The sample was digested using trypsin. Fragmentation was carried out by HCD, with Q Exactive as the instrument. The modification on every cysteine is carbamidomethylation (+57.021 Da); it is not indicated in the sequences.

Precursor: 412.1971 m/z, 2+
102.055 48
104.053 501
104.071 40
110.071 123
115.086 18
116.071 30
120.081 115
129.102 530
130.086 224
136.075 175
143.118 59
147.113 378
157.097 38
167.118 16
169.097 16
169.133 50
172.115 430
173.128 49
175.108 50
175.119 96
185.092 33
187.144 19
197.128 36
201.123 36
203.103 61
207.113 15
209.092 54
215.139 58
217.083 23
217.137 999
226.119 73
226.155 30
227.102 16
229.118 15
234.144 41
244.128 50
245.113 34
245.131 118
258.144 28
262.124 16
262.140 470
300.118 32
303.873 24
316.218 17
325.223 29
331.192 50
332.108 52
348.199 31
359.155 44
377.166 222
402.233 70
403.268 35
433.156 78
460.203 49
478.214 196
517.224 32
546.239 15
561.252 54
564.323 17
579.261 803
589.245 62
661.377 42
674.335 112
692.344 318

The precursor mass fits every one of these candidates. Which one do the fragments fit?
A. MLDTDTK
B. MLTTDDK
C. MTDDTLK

It is B, MLTTDDK.

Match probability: 0.99
Fragment assignments: a2 at 217.137, y5 at 579.261, y1-H2O at 129.102, immonium M at 104.053, y2 at 262.140, y1 at 147.113, y6 at 692.344, y1-NH3 at 130.086, y3 at 377.166, y4 at 478.214, b2 at 245.131, y6-H2O at 674.335, int TTDD at 433.156, int TT at 203.103, int LT at 215.139, y5-H2O at 561.252, int TDD at 332.108, int TT-CO at 175.108, y2-H2O at 244.128, y4-H2O at 460.203, y3-H2O at 359.155, int LT-H2O at 197.128, y2-NH3 at 245.113, int TT-H2O at 185.092, int TD at 217.083, int LT-CO at 187.144